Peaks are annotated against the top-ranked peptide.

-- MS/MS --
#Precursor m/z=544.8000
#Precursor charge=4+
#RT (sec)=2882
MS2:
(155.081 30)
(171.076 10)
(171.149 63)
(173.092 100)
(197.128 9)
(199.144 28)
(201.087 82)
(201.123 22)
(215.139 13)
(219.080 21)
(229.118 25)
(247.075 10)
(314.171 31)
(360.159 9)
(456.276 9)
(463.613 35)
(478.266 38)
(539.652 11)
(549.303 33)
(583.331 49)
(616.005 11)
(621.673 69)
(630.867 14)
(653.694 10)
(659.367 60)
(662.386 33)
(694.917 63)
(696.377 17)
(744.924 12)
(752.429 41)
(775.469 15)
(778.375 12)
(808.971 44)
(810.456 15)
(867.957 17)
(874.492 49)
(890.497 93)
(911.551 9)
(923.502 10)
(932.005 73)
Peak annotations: 911.551 = y7, 456.276 = y7(2+), 694.917 = y11(2+), 463.613 = y11(3+), 752.429 = y12(2+), 808.971 = y13(2+), 539.652 = y13(3+), 874.492 = y14(2+), 583.331 = y14(3+), 932.005 = y15(2+), 621.673 = y15(3+), 659.367 = y16(3+), 201.087 = b2, 314.171 = b3, 173.092 = a2, 201.123 = int. ID-CO, 219.080 = int. DM-CO, 229.118 = int. ID, 247.075 = int. DM, 360.159 = int. IDM
Leading candidate: AEIDMLDIRAHFKRLYGK
Est. probability: 90%
Mods: none | Monoisotopic mass: 2175.1623 Da | Precursor error: +4.0 ppm | Intensity explained: 63% | Bonds covered: 7 of 17 | Species: Homo sapiens | Order not shown by the fragments: A1-E2, I8-H11, F12-K18

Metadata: The origin of the sample is Homo sapiens. Peptides were generated by digestion with trypsin. The fragmentation method was HCD.